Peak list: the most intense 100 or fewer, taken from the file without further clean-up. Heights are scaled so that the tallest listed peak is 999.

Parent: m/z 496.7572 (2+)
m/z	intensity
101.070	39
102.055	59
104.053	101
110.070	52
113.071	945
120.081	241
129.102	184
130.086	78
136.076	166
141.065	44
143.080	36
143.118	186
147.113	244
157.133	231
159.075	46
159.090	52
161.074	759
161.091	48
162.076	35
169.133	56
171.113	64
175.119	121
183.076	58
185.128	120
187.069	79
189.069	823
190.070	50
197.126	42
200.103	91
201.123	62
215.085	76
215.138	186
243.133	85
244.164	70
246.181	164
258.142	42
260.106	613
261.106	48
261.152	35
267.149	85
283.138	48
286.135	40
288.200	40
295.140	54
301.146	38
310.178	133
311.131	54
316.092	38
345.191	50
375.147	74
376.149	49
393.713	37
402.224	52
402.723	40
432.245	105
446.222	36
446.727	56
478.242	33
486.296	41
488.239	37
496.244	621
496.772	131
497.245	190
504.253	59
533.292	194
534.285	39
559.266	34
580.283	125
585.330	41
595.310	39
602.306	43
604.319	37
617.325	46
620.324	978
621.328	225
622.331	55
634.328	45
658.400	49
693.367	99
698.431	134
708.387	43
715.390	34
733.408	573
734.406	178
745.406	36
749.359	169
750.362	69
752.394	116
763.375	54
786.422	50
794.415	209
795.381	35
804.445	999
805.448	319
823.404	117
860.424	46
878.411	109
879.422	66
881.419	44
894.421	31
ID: GMALSTGEVK [almost certain, 99%]
Modified residues: none
Error: -1.0 ppm
Bonds covered: 7 of 9
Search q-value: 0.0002
Order taken from the database: G1-M2, G7-E8
Fragment assignments: 102.06 immonium E, 104.05 immonium M, 129.10 y1-H2O, 130.09 y1-NH3, 141.07 int(TG-H2O), 147.11 y1, 157.13 int(AL-CO), 159.08 int(TG), 161.07 a2, 162.08 a2 13C, 185.13 int(AL), 187.07 int(GE), 189.07 b2, 201.12 int(LS), 246.18 y2, 258.14 y5-H2O++, 260.11 b3, 267.15 y5++, 432.25 y4, 488.24 precursor-NH3++, 533.29 y5, 620.32 y6, 621.33 y6 13C, 622.33 y6 13C2, 733.41 y7, 734.41 y7 13C, 804.45 y8, 805.45 y8 13C

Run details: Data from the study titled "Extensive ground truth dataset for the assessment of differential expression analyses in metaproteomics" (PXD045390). Protease used: trypsin. Fragment spectra were generated by HCD and measured on Orbitrap Exploris 480.